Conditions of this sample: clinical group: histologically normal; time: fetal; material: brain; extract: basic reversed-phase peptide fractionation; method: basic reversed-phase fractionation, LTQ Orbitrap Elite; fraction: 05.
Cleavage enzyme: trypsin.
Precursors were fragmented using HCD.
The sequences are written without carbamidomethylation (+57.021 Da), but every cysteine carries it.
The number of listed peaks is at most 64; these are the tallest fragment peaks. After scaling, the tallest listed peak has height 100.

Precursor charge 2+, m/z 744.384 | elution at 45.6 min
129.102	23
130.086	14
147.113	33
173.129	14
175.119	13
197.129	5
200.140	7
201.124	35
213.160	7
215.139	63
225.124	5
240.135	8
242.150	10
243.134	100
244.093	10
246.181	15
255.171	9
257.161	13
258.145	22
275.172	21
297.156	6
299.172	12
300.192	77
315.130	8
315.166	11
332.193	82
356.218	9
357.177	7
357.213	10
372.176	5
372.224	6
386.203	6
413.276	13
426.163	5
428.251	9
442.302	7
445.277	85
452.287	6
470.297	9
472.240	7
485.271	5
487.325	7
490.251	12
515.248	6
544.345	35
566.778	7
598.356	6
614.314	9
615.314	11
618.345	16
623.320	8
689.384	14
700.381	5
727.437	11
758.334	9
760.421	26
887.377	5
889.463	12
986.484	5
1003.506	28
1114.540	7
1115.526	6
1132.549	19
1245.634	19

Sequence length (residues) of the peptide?
Residues: 13.

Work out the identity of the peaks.
129.102: y1-H2O | 130.086: y1-NH3 | 147.113: y1 | 200.140: AK internal | 215.139: a2 | 225.124: b2-H2O | 243.134: b2 | 244.093: EN internal | 246.181: y2 | 315.130: NEA internal | 315.166: AKD internal | 356.218: b3 | 357.177: IEN internal | 357.213: y3-H2O | 372.176: Q[+0.9840]IE internal | 386.203: AAKD internal | 472.240: y4-H2O | 490.251: y4 | 566.778: y10(2+) | 614.314: y11-H2O(2+) | 618.345: y5 | 623.320: y11(2+) | 689.384: y6 | 760.421: y7 | 889.463: y8 | 986.484: y9-NH3 | 1003.506: y9 | 1114.540: y10-H2O | 1115.526: y10-NH3 | 1132.549: y10 | 1245.634: y11

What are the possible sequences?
{"LQ[+0.9840]IENEAAKDEVK": "secure"}

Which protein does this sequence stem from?
Kinesin heavy chain isoform 5C (KIF5C, O60282), residues 473 to 485.

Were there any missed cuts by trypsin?
It contains 1, located after K9.

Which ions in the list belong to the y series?
y1, y2, y4, y5, y6, y7, y8, y9, y10 and y11.

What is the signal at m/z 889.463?
m/z 889.463 represents y8, namely the last 8 residues (EAAKDEVK), charge 1+.